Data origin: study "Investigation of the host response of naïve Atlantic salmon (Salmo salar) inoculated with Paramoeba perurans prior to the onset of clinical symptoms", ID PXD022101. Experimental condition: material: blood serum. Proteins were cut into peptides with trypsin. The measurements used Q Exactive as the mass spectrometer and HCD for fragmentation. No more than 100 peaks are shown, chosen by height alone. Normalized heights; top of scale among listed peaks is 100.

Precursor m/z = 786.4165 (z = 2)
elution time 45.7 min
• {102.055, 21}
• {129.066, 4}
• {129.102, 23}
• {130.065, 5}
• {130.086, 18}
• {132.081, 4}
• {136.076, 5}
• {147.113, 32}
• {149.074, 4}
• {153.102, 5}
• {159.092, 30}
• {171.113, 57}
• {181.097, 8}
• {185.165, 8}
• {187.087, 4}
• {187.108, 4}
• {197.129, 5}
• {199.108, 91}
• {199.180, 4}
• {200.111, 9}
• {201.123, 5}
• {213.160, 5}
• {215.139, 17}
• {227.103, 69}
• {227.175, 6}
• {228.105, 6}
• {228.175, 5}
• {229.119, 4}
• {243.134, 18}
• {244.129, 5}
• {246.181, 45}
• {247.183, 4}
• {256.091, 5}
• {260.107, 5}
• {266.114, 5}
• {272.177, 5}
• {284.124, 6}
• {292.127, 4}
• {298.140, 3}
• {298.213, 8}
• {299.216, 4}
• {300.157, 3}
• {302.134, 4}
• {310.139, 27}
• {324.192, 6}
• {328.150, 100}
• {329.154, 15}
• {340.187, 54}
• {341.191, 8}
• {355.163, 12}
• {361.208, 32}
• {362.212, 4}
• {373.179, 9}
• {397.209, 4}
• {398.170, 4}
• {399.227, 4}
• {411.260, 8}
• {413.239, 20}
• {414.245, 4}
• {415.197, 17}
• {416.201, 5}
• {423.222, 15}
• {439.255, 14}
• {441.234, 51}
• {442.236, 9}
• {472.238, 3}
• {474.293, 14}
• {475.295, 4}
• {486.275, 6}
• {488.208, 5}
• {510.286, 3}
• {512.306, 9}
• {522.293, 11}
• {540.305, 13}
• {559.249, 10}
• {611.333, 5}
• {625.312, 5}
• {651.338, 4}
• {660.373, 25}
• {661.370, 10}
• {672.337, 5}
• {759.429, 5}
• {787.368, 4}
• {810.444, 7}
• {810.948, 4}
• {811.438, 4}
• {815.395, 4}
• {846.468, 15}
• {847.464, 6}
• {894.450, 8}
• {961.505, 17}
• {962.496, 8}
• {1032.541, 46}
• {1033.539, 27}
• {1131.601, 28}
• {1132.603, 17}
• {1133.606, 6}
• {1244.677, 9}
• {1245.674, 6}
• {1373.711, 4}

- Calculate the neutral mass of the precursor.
  The calculation (m/z − 1.00728) × 2 returns 1570.818 Da.

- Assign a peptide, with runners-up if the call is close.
  TPELVADSVWIDVK, 0.99

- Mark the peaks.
  328.15: b3; 199.11: b2; 227.10: int(PE); 171.11: a2; 340.19: int(PEL); 441.23: b4; 1032.54: y9; 246.18: y2; 147.11: y1; 361.21: y3; 159.09: W immonium; 1131.60: y10; 310.14: b3-H2O; 1033.54: y9 isotope; 660.37: y5; 129.10: y1-H2O; 102.06: E immonium; 413.24: a4; 243.13: int(EL); 130.09: y1-NH3; 415.20: int(WID); 1132.60: y10 isotope; 215.14: int(EL-CO); 961.51: y8; 329.15: b3 isotope; 423.22: b4-H2O; 846.47: y7; 439.26: int(PELV); 474.29: y4; 540.31: b5; 522.29: b5-H2O; 661.37: y5 isotope; 1244.68: y11; 442.24: b4 isotope; 512.31: a5; 200.11: b2 isotope; 894.45: b9-H2O; 181.10: b2-H2O; 185.17: int(LV-CO); 341.19: int(PEL) isotope; 1245.67: y11 isotope; 847.46: y7 isotope; 228.11: int(PE) isotope; 1133.61: y10 2nd isotope; 284.12: int(DSV-H2O); 416.20: int(WID) isotope; 759.43: y6; 611.33: b6; 213.16: int(LV); 201.12: int(ID-CO); 187.11: int(SV); 302.13: int(DSV); 362.21: y3 isotope; 414.25: a4 isotope; 475.30: y4 isotope; 247.18: y2 isotope; 229.12: int(ID); 1373.71: y12; 300.16: a3; 472.24: y8-H2O²⁺

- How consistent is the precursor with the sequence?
  Using the theoretical m/z of 786.4194, one obtains an error of -3.7 ppm.